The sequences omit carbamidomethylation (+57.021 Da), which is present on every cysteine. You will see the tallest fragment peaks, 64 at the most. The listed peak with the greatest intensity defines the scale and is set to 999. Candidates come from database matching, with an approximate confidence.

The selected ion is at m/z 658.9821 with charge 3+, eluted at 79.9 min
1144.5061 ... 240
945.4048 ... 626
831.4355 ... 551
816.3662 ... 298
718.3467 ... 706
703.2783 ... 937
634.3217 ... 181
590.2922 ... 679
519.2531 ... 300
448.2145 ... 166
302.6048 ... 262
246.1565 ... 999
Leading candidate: NRDMADLEAQLQAASDAR (confident)
Modifications: none | Precursor mass error: +1.0 ppm | Matched intensity: 93% | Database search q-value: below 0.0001 | Residues whose order the peaks leave open: N1-D6, A9-Q10, S15-D16, A17-R18
Assigned peaks:
m/z 246.1565: y2
m/z 448.2145: y4
m/z 519.2531: y5
m/z 590.2922: y6
m/z 703.2783: b6
m/z 718.3467: y7
m/z 816.3662: b7
m/z 831.4355: y8
m/z 945.4048: b8
m/z 1144.5061: b10

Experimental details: Source species: Microbacterium sp. Shotgun proteomics of the bacterium Microbacterium sp. Viu2A exposed to 10 µM uranyl nitrate versus an unexposed control. Cells were sampled 30 min, 4 h and 24 h after exposure, and proteins were identified against a database derived from the strain's complete genome. Recorded for this sample: strain: Viu2A. Proteolysis was carried out with trypsin. Instrument = Q Exactive HF.